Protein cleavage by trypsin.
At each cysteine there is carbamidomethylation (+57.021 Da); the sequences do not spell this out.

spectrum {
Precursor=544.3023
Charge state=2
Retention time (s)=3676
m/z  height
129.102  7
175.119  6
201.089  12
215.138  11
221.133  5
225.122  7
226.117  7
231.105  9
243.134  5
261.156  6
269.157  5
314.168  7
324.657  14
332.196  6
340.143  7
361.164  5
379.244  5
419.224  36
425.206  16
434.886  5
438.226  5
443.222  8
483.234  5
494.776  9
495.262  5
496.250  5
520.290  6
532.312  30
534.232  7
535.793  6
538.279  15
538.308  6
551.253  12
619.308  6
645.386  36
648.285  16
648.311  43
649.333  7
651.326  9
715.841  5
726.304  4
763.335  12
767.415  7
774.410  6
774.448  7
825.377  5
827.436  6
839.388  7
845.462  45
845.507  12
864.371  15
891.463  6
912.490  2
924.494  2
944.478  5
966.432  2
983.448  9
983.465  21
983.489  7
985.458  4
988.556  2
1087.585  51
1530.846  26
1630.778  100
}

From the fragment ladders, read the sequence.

At charge 2+, a precursor m/z of 544.3023 gives a neutral mass of 1086.590 Da.

y series, reading in from the C-terminus, initial value water plus a proton (19.018):
y2 261.156: +242.138 = a gap, perhaps E + L/I, or K + N
y3 332.196: +71.040 = A
y4 419.224: +87.028 = S
y5 532.312: +113.088 = L/I
y6 645.386: +113.074 = L/I
y7 774.448: +129.062 = E
Taking the last y ion from MH+ leaves 313.15 = a gap, not read here

b ions: N-terminus first, starting mass one proton (1.007):
b2 243.134: +242.127 = a gap, perhaps E + L/I, or K + N
b3 314.168: +71.034 = A
b4 443.222: +129.054 = E

These steps get as far as [gap 242.127]AELLSA[gap 242.138], leaving the gaps open. I and L are not distinguished.

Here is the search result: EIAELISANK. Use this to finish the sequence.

242.127 Da is EI, whose residues add up to 242.127.
242.138 Da is NK, whose residues add up to 242.138.
Whole peptide: calculated 1086.592 Da, measured 1086.590.

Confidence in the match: 0.99
Ions assigned: y1-H2O = 129.102 | a2 = 215.138 | b2-H2O = 225.122 | b2 = 243.134 | y2 = 261.156 | b3 = 314.168 | y3 = 332.196 | y4 = 419.224 | b4-H2O = 425.206 | b4 = 443.222 | y5 = 532.312 | parent-NH3²⁺ = 535.793 | b5-H2O = 538.279 | y6 = 645.386 | y7 = 774.448 | b8 = 827.436 | y8 = 845.462